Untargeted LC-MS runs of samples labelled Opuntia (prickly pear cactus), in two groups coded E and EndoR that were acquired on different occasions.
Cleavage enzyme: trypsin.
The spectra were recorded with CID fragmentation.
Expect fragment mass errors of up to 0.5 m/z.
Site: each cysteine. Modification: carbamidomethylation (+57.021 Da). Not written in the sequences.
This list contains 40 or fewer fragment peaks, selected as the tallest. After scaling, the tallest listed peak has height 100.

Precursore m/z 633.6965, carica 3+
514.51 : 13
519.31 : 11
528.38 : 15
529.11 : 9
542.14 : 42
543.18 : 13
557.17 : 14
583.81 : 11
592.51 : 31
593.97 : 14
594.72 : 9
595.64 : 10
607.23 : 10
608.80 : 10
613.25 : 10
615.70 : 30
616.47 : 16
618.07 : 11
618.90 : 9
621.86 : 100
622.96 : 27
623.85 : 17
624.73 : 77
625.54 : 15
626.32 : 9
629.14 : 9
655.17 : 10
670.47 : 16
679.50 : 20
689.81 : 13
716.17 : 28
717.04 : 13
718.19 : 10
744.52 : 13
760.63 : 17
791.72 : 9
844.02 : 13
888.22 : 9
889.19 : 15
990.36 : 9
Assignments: 542.14 is y5+, 629.14 is y6+, 528.38 is b9++, 592.51 is b10++, 679.50 is b12++, 791.72 is b14++, 716.17 is y7+ or y13++, 543.18 is y5+ isotope
Peptide: ELKPLLTFLQSSPQAAR
Posterior probability: 90%
Formula: C86H143N23O25
Calculated monoisotopic mass: 1898.0625 Da
Mass error: +2.7 ppm
Share of listed intensity explained: 23%
Bonds covered: 5 of 16
Stretches of unproven order: E1-L9, P13-Q14, A15-R17